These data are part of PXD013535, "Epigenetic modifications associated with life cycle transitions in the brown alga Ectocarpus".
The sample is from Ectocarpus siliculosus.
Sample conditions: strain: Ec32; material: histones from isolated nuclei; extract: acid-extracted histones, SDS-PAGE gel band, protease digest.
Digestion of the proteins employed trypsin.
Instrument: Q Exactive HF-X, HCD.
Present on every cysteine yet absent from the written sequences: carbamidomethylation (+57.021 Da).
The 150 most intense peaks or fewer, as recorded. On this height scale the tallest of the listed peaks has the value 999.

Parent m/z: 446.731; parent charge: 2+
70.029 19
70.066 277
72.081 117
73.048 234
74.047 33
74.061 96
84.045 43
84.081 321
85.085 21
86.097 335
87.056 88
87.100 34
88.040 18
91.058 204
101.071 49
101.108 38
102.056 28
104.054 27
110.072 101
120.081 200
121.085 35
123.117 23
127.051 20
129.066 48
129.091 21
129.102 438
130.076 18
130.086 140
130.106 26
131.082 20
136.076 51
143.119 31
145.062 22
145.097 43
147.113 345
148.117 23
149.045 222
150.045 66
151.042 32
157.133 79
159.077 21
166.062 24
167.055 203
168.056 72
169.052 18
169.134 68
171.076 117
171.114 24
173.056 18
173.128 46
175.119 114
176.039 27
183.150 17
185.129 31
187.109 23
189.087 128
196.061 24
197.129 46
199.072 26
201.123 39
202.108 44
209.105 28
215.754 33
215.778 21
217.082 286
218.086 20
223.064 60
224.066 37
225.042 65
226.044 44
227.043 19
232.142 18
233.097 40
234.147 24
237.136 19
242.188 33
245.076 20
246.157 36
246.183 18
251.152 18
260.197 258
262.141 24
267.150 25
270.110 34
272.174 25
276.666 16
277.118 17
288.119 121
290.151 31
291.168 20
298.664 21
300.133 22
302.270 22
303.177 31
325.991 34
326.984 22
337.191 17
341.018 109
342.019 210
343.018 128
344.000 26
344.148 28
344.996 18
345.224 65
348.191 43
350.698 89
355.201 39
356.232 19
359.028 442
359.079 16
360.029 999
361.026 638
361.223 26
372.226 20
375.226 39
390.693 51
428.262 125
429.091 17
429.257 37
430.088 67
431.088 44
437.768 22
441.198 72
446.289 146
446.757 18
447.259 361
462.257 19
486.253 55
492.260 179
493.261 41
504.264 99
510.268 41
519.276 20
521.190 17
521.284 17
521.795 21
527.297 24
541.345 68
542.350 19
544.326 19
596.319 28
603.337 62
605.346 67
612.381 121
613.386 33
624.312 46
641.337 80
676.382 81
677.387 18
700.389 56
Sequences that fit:
- TDAIM[+15.9949]VAR, 99%
Formula: C36H65N11O13S | Monoisotopic mass: 891.4484 Da | Share of listed intensity explained: 19% | Protein match: Pyruvate kinase (Esi_0349_0012, D7FYR2) | Protein positions: 260-267 | Observed mass: 891.447 Da
Fragment annotation: 72.081: imm V; 74.061: a1; 86.097: imm L/I; 87.100: imm L/I 13C; 88.040: imm D; 104.054: imm M; 175.119: y1; 189.087: a2; 199.072: b2-H2O; 217.082: b2; 218.086: b2 13C; 246.157: y2; 270.110: b3-H2O; 288.119: b3; 303.177: y5^2; 345.224: y3; 428.262: y4-CH4SO; 492.260: y4; 493.261: y4 13C; 541.345: y5-CH4SO; 542.350: y5-CH4SO 13C; 605.346: y5; 612.381: y6-CH4SO; 613.386: y6-CH4SO 13C; 676.382: y6; 677.387: y6 13C
Probably co-isolated: KVQGNNPVEDLK/3 at m/z 447.58, with 147.113: y1; 260.197: y2; 356.232: b3; 375.226: y3; 504.264: y4; 527.297: b5; 603.337: y5; 641.337: b6; 700.389: y6